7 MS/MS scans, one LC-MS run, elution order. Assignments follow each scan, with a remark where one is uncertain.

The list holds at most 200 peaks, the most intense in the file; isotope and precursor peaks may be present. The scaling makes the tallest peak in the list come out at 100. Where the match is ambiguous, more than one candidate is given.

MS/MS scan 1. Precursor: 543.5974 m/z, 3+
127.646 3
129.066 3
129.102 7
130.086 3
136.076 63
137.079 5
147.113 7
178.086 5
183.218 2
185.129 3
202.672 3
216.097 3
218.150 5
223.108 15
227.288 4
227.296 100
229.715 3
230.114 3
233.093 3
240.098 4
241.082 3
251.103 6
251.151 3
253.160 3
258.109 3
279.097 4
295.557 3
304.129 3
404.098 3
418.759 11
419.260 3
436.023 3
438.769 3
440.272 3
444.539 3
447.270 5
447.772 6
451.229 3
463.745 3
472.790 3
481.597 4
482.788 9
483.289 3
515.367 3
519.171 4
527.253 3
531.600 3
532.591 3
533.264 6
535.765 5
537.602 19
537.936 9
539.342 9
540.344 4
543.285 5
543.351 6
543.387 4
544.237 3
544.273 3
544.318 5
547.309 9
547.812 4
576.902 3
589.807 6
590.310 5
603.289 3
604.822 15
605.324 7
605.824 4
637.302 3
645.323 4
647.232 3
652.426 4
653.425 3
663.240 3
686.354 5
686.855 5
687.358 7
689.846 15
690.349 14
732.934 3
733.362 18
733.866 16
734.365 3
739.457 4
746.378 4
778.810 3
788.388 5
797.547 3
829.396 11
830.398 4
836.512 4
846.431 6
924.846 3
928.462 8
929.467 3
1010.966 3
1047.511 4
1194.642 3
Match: YSAELHVAHW[+15.9949]NSAK
Certainty: 70%
Ions assigned:
m/z 147.113: y(1)
m/z 218.150: y(2)
m/z 829.396: y(7)
m/z 928.462: y(8)
m/z 533.264: y(9)²⁺
m/z 589.807: y(10)²⁺
m/z 689.846: y(12)²⁺
m/z 733.362: y(13)²⁺
m/z 251.103: b(2)
m/z 129.102: y(1)-H2O
m/z 130.086: y(1)-NH3
m/z 603.289: y(5)-H2O
m/z 1047.511: y(9)-H2O
m/z 645.323: y(11)-H2O²⁺
m/z 233.093: b(2)-H2O
m/z 304.129: b(3)-H2O
m/z 223.108: a(2)
m/z 451.229: internal AELH
m/z 136.076: immonium Y
m/z 137.079: immonium Y+i
m/z 590.310: y(10)²⁺+i
m/z 690.349: y(12)²⁺+i
m/z 733.866: y(13)²⁺+i
m/z 734.365: y(13)²⁺+2i
m/z 830.398: y(7)+i
m/z 929.467: y(8)+i

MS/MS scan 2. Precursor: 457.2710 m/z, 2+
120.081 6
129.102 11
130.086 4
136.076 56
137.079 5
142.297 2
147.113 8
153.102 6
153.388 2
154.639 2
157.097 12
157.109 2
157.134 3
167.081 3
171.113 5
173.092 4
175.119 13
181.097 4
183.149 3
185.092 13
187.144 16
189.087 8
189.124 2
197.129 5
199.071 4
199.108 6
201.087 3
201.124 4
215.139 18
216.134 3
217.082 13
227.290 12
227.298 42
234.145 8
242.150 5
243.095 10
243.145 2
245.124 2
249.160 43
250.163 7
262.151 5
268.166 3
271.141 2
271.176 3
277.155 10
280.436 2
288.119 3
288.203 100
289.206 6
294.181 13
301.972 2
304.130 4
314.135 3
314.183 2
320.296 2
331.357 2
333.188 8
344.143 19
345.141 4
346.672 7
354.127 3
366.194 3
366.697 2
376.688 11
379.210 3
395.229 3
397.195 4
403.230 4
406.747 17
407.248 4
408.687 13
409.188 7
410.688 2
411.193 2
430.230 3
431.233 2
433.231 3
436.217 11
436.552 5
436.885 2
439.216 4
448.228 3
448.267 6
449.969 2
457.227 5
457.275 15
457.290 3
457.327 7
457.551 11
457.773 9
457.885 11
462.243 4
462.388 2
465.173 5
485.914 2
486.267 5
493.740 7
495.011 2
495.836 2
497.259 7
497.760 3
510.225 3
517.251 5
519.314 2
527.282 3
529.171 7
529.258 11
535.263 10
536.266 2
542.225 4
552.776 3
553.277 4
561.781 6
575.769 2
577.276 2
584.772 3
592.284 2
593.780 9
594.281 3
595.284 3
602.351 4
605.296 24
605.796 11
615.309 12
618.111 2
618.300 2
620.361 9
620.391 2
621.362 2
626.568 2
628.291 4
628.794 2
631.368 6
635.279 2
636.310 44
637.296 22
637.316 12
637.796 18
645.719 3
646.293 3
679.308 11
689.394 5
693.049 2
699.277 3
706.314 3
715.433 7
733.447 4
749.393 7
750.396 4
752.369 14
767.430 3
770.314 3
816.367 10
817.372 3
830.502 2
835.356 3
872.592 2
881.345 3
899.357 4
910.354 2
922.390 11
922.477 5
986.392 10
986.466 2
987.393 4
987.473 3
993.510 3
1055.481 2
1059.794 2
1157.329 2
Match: TPLTAT[-18.0106]LSK
Certainty: 10%
Other possibilities: TPLT[-18.0106]ATLSK (prob. 10%); T[-18.0106]PLTATLSK (prob. 5%)
Ions assigned (first sequence):
m/z 147.113: y(1)
m/z 234.145: y(2)
m/z 602.351: y(6)
m/z 715.433: y(7)
m/z 406.747: y(8)²⁺
m/z 199.108: b(2)
m/z 767.430: b(8)
m/z 129.102: y(1)-H2O
m/z 130.086: y(1)-NH3
m/z 216.134: y(2)-H2O
m/z 242.150: y(5)-H2O²⁺
m/z 181.097: b(2)-H2O
m/z 294.181: b(3)-H2O
m/z 395.229: b(4)-H2O
m/z 171.113: a(2)
m/z 448.267: parent-H2O²⁺
m/z 457.275: parent²⁺
m/z 407.248: y(8)²⁺+i

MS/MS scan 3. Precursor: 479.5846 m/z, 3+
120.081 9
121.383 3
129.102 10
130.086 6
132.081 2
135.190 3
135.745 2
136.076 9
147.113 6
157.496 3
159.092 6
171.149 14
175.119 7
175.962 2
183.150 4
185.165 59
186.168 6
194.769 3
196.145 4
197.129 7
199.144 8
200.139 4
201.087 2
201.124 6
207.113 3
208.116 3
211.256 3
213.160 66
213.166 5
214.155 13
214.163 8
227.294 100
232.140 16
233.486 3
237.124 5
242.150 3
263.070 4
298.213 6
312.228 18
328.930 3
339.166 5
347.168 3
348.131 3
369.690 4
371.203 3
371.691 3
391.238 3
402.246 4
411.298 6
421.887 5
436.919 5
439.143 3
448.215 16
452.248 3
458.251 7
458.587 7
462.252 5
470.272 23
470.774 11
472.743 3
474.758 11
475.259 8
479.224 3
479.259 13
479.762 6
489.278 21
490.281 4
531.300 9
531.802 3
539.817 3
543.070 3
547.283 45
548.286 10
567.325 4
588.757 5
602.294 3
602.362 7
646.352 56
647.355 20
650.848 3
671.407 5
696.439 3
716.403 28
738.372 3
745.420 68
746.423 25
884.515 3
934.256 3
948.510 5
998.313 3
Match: M[+15.9949]DLLPLHM[+15.9949]GLHK
Certainty: 20%
Other possibilities: M[+15.9949]DLLPLHMGLH[+15.9949]K (prob. 15%)
Ions assigned (first sequence):
m/z 147.113: y(1)
m/z 738.372: y(6)
m/z 369.690: y(6)²⁺
m/z 948.510: y(8)
m/z 474.758: y(8)²⁺
m/z 531.300: y(9)²⁺
m/z 263.070: b(2)
m/z 129.102: y(1)-H2O
m/z 130.086: y(1)-NH3
m/z 884.515: y(8)-CH4SO
m/z 458.251: parent-CH4SO³⁺
m/z 458.587: parent-CH4SO³⁺+i
m/z 475.259: y(8)²⁺+i
m/z 531.802: y(9)²⁺+i

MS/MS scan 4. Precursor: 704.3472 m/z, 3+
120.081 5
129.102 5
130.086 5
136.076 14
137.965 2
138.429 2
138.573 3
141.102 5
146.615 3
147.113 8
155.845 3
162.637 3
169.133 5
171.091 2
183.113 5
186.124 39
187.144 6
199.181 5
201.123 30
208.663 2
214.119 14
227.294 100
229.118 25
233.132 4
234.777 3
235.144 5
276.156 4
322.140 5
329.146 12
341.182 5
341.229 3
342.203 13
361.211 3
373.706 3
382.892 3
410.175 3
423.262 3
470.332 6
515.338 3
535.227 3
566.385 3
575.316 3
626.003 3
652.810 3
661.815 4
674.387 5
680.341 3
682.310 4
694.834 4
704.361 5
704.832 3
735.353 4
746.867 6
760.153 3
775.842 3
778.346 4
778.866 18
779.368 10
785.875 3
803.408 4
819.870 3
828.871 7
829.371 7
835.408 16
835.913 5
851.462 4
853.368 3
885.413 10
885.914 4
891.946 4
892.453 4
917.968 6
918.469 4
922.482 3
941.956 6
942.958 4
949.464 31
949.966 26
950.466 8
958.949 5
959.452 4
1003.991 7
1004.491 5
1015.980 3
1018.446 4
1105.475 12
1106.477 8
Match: NVDLLSDM[+15.9949]VQEHDEPILK
Certainty: 40%
Ions assigned:
m/z 147.113: y(1)
m/z 187.144: y(3)²⁺
m/z 470.332: y(4)
m/z 851.462: y(7)
m/z 735.353: y(12)²⁺
m/z 778.866: y(13)²⁺
m/z 835.408: y(14)²⁺
m/z 891.946: y(15)²⁺
m/z 949.464: y(16)²⁺
m/z 214.119: b(2)
m/z 329.146: b(3)
m/z 129.102: y(1)-H2O
m/z 130.086: y(1)-NH3
m/z 746.867: y(13)-CH4SO²⁺
m/z 803.408: y(14)-CH4SO²⁺
m/z 186.124: a(2)
m/z 342.203: internal DLL
m/z 779.368: y(13)²⁺+i
m/z 835.913: y(14)²⁺+i
m/z 892.453: y(15)²⁺+i
m/z 949.966: y(16)²⁺+i
m/z 950.466: y(16)²⁺+2i

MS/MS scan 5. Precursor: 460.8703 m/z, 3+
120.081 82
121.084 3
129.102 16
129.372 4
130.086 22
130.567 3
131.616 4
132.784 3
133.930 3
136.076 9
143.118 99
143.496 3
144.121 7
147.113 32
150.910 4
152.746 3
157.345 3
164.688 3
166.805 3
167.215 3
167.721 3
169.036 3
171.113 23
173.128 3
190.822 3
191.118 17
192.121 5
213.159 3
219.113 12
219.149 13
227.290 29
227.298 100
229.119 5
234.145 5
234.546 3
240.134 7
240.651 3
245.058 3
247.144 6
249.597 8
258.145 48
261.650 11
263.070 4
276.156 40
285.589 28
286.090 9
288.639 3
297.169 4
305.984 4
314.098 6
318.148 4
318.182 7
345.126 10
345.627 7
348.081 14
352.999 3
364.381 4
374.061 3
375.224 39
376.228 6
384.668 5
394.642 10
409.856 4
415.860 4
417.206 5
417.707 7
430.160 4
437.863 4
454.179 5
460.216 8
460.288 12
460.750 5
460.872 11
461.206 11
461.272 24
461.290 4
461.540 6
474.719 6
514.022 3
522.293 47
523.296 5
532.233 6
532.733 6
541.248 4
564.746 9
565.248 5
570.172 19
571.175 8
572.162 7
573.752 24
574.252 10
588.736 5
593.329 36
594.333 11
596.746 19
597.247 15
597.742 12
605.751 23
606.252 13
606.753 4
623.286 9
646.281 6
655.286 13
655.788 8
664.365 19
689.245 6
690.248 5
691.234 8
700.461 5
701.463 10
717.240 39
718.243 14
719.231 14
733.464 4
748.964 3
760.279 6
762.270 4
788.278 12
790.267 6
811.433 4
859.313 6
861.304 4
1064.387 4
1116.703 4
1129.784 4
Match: AVMDDFAAFVEK + a potassium ion in place of a proton (+37.956 Da) (site open)
Certainty: 90%
Ions assigned:
m/z 147.113: y(1)
m/z 276.156: y(2)
m/z 375.224: y(3)
m/z 522.293: y(4)
m/z 261.650: y(4)²⁺
m/z 593.329: y(5)
m/z 297.169: y(5)²⁺
m/z 664.365: y(6)
m/z 811.433: y(7)
m/z 605.751: y(10)²⁺
m/z 655.286: y(11)²⁺
m/z 171.113: b(2)
m/z 717.240: b(6)
m/z 788.278: b(7)
m/z 859.313: b(8)
m/z 129.102: y(1)-H2O
m/z 130.086: y(1)-NH3
m/z 258.145: y(2)-H2O
m/z 596.746: y(10)-H2O²⁺
m/z 646.281: y(11)-H2O²⁺
m/z 143.118: a(2)
m/z 760.279: a(7)
m/z 460.872: parent³⁺
m/z 191.118: internal FA-CO
m/z 219.113: internal FA
m/z 219.149: internal FV-CO
m/z 229.119: internal VE
m/z 247.144: internal FV
m/z 318.182: internal AFV
m/z 120.081: immonium F
m/z 121.084: immonium F+i
m/z 144.121: a(2)+i
m/z 192.121: internal FA-CO+i
m/z 376.228: y(3)+i
m/z 461.206: parent³⁺+i
m/z 461.540: parent³⁺+2i
m/z 523.296: y(4)+i
m/z 594.333: y(5)+i
m/z 597.247: y(10)-H2O²⁺+i
m/z 606.252: y(10)²⁺+i
m/z 606.753: y(10)²⁺+2i
m/z 655.788: y(11)²⁺+i
m/z 718.243: b(6)+i

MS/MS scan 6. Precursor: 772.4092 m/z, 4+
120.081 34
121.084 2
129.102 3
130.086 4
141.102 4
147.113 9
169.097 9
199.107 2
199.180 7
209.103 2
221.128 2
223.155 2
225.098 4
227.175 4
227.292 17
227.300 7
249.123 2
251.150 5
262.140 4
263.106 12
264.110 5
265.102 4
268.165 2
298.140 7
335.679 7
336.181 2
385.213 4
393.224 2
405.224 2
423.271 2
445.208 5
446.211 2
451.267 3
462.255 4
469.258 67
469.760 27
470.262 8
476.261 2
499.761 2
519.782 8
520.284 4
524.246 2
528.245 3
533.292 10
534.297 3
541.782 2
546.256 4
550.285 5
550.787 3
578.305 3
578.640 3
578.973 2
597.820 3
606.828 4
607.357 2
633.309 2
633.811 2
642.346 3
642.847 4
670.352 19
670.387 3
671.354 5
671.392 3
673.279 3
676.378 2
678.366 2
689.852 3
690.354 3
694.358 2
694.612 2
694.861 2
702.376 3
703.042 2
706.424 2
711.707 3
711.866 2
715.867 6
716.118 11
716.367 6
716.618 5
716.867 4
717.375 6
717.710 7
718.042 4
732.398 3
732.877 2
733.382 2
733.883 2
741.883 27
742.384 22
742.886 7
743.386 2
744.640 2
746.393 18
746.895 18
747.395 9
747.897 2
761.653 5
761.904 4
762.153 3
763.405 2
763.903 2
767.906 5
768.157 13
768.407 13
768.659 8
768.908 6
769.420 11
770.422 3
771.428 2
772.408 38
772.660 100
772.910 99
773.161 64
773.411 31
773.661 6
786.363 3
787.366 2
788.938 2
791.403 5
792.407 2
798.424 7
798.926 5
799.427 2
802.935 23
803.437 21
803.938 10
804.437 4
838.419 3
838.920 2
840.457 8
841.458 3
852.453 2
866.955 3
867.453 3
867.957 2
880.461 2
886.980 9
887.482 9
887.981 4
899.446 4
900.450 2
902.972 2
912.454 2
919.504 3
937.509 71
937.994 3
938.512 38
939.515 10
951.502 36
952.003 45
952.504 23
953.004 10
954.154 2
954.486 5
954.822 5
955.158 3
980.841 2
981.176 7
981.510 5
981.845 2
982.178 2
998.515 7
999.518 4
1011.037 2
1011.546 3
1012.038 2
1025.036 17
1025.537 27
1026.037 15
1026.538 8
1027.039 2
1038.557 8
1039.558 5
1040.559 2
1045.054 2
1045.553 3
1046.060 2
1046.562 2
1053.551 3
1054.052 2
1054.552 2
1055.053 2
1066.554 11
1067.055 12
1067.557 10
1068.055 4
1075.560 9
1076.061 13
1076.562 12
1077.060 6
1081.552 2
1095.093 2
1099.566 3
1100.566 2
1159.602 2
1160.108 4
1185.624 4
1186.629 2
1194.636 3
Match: LLSHC[+119.0041]LLVTLAAHLPAEFTPAVHASLDK
Certainty: 90%
Ions assigned:
m/z 147.113: y(1)
m/z 262.140: y(2)
m/z 462.255: y(4)
m/z 533.292: y(5)
m/z 670.352: y(6)
m/z 335.679: y(6)²⁺
m/z 769.420: y(7)
m/z 385.213: y(7)²⁺
m/z 840.457: y(8)
m/z 937.509: y(9)
m/z 469.258: y(9)²⁺
m/z 1038.557: y(10)
m/z 519.782: y(10)²⁺
m/z 1185.624: y(11)
m/z 741.883: y(14)²⁺
m/z 798.424: y(15)²⁺
m/z 866.955: y(16)²⁺
m/z 578.305: y(16)³⁺
m/z 937.994: y(18)²⁺
m/z 1045.054: y(20)²⁺
m/z 954.154: y(26)³⁺
m/z 715.867: y(26)⁴⁺
m/z 227.175: b(2)
m/z 451.267: b(4)
m/z 673.279: b(5)
m/z 786.363: b(6)
m/z 899.446: b(7)
m/z 998.515: b(8)
m/z 499.761: b(8)²⁺
m/z 1099.566: b(9)
m/z 550.285: b(9)²⁺
m/z 606.828: b(10)²⁺
m/z 642.346: b(11)²⁺
m/z 746.393: b(13)²⁺
m/z 802.935: b(14)²⁺
m/z 886.980: b(16)²⁺
m/z 951.502: b(17)²⁺
m/z 1025.036: b(18)²⁺
m/z 1075.560: b(19)²⁺
m/z 1159.602: b(21)²⁺
m/z 980.841: b(27)³⁺
m/z 129.102: y(1)-H2O
m/z 130.086: y(1)-NH3
m/z 919.504: y(9)-H2O
m/z 732.877: y(14)-H2O²⁺
m/z 1081.552: b(9)-H2O
m/z 1194.636: b(10)-H2O
m/z 597.820: b(10)-H2O²⁺
m/z 1066.554: b(19)-H2O²⁺
m/z 199.180: a(2)
m/z 423.271: a(4)
m/z 767.906: parent-H2O⁴⁺
m/z 768.157: parent-NH3⁴⁺
m/z 772.408: parent⁴⁺
m/z 141.102: internal PA-CO
m/z 169.097: internal PA
m/z 199.107: internal TP
m/z 209.103: internal AH
m/z 221.128: internal FT-CO
m/z 223.155: internal HL-CO
m/z 225.098: internal SH
m/z 249.123: internal FT
m/z 251.150: internal HL
m/z 268.165: internal PAV
m/z 298.140: internal PAE
m/z 393.224: internal LAAH
m/z 405.224: internal PAVH
m/z 445.208: internal PAEF
m/z 476.261: internal PAVHA
m/z 546.256: internal PAEFT
m/z 120.081: immonium F
m/z 121.084: immonium F+i
m/z 336.181: y(6)²⁺+i
m/z 446.211: internal PAEF+i
m/z 469.760: y(9)²⁺+i
m/z 470.262: y(9)²⁺+2i
m/z 520.284: y(10)²⁺+i
m/z 534.297: y(5)+i
m/z 550.787: b(9)²⁺+i
m/z 578.640: y(16)³⁺+i
m/z 578.973: y(16)³⁺+2i
m/z 671.354: y(6)+i
m/z 716.118: y(26)⁴⁺+i
m/z 716.367: y(26)⁴⁺+2i
m/z 716.618: y(26)⁴⁺+3i
m/z 733.382: y(14)-H2O²⁺+i
m/z 733.883: y(14)-H2O²⁺+2i
m/z 742.384: y(14)²⁺+i
m/z 742.886: y(14)²⁺+2i
m/z 743.386: y(14)²⁺+3i
m/z 746.895: b(13)²⁺+i
m/z 747.395: b(13)²⁺+2i
m/z 747.897: b(13)²⁺+3i
m/z 768.407: parent-NH3⁴⁺+i
m/z 768.659: parent-NH3⁴⁺+2i
m/z 768.908: parent-NH3⁴⁺+3i
m/z 770.422: y(7)+i
m/z 771.428: y(7)+2i
m/z 772.660: parent⁴⁺+i
m/z 772.910: parent⁴⁺+2i
m/z 773.161: parent⁴⁺+3i
m/z 787.366: b(6)+i
m/z 798.926: y(15)²⁺+i
m/z 799.427: y(15)²⁺+2i
m/z 803.437: b(14)²⁺+i
m/z 803.938: b(14)²⁺+2i
m/z 804.437: b(14)²⁺+3i
m/z 841.458: y(8)+i
m/z 867.453: y(16)²⁺+i
m/z 867.957: y(16)²⁺+2i
m/z 887.482: b(16)²⁺+i
m/z 887.981: b(16)²⁺+2i
m/z 900.450: b(7)+i
m/z 938.512: y(9)+i
m/z 939.515: y(9)+2i
m/z 952.003: b(17)²⁺+i
m/z 952.504: b(17)²⁺+2i
m/z 953.004: b(17)²⁺+3i
m/z 954.486: y(26)³⁺+i
m/z 954.822: y(26)³⁺+2i
m/z 955.158: y(26)³⁺+3i
m/z 981.176: b(27)³⁺+i
m/z 981.510: b(27)³⁺+2i
m/z 981.845: b(27)³⁺+3i
m/z 999.518: b(8)+i
m/z 1025.537: b(18)²⁺+i
m/z 1026.037: b(18)²⁺+2i
m/z 1026.538: b(18)²⁺+3i
m/z 1039.558: y(10)+i
m/z 1040.559: y(10)+2i
m/z 1045.553: y(20)²⁺+i
m/z 1046.060: y(20)²⁺+2i
m/z 1046.562: y(20)²⁺+3i
m/z 1067.055: b(19)-H2O²⁺+i
m/z 1067.557: b(19)-H2O²⁺+2i
m/z 1068.055: b(19)-H2O²⁺+3i
m/z 1076.061: b(19)²⁺+i
m/z 1076.562: b(19)²⁺+2i
m/z 1077.060: b(19)²⁺+3i
m/z 1100.566: b(9)+i
m/z 1160.108: b(21)²⁺+i
m/z 1186.629: y(11)+i

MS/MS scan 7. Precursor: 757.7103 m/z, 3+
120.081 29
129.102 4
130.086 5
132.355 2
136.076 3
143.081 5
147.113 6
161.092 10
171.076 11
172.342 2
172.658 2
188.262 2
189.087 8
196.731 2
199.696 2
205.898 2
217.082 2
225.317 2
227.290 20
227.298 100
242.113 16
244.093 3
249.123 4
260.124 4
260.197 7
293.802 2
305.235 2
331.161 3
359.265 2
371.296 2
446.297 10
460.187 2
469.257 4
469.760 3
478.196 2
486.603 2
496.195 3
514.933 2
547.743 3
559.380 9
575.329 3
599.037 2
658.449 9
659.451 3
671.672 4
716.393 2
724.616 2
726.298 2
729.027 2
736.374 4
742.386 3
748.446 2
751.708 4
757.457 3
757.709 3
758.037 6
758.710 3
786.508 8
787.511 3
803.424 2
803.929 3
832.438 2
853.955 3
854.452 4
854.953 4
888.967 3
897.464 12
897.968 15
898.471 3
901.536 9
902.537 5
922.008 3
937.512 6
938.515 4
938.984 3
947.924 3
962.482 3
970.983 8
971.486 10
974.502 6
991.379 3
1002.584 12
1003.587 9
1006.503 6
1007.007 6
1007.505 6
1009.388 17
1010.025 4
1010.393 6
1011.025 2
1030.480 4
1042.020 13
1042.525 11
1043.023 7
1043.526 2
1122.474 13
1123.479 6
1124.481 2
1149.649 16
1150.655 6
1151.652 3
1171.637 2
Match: no peptide assigned

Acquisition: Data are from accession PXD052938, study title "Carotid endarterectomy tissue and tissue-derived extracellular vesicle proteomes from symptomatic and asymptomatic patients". The sample material stems from Homo sapiens. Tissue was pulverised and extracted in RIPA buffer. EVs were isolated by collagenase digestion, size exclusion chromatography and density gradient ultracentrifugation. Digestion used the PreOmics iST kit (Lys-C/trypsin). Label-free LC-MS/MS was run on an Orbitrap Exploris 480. The proteins underwent trypsin digestion. Fragment spectra were generated by HCD and measured on Orbitrap Exploris 480.